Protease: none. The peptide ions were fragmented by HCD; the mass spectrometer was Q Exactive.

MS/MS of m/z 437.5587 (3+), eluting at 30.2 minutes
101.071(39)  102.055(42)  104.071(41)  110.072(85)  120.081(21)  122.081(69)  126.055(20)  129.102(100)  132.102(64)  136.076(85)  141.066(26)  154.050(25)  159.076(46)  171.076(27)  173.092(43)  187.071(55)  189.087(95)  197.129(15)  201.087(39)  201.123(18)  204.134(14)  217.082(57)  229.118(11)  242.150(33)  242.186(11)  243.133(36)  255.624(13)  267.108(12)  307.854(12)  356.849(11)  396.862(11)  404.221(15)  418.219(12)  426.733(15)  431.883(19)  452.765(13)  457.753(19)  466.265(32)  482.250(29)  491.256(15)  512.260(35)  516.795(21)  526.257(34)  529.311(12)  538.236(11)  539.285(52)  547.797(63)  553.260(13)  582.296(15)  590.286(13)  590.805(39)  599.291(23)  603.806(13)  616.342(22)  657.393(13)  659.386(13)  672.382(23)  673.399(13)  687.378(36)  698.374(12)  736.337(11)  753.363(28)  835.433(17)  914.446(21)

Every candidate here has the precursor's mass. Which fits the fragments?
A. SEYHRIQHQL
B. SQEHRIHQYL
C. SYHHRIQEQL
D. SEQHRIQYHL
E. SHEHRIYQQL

Candidate A. The b and y ion matches total 7 for A, 2 for B, 3 for C, 4 for D and 3 for E.

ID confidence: 0.99
Labelled peaks: imm Q 101.071, imm E 102.055, imm H 110.072, y1 132.102, imm Y 136.076, a2 189.087, b2 217.082, y2-H2O 242.150, y2-NH3 243.133, p-NH3(3+) 431.883, y7-NH3(2+) 457.753, y7(2+) 466.265, b8(2+) 526.257, y8-NH3(2+) 539.285, y8(2+) 547.797, b9(2+) 590.286, y9-NH3(2+) 603.806, b7 914.446